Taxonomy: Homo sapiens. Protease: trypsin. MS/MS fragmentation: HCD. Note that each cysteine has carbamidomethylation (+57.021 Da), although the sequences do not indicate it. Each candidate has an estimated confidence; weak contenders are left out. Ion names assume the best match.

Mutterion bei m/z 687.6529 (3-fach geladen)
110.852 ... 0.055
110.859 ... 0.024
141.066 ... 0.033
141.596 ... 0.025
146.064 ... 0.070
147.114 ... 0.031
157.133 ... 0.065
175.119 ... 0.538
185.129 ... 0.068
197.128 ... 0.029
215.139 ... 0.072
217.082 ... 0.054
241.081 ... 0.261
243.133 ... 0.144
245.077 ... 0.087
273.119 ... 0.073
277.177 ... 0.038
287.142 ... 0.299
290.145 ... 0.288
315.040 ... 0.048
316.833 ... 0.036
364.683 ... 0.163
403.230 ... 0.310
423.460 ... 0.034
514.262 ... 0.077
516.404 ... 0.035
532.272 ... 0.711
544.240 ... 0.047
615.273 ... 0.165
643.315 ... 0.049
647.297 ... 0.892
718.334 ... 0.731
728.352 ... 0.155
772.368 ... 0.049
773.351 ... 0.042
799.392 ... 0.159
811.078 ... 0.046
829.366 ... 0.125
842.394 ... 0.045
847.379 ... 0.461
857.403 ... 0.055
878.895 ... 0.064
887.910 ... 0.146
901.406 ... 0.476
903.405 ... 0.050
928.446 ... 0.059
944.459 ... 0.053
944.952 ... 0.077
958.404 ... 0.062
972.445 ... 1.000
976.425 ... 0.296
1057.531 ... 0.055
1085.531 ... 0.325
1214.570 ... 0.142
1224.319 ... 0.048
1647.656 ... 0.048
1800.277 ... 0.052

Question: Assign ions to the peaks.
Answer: 175.119 = y1, 290.145 = y2, 403.230 = y3, 532.272 = y4, 647.297 = y5, 718.334 = y6, 847.379 = y7, 976.425 = y8, 887.910 = y15++, 944.459 = y16++, 287.142 = b2, 643.315 = b5, 772.368 = b6, 901.406 = b7, 972.445 = b8, 1085.531 = b9, 1214.570 = b10, 273.119 = y2-NH3, 514.262 = y4-H2O, 829.366 = y7-H2O, 958.404 = y8-H2O, 878.895 = y15-H2O++, 146.064 = a1, 1057.531 = a9, 157.133 = int. LA-CO, 185.129 = int. LA, 215.139 = int. LE-CO, 217.082 = int. DE-CO, 243.133 = int. LE, 245.077 = int. DE

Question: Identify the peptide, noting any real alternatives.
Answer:
#1 (+42.01)-MLAEREEALEEADELDR - secure, 99%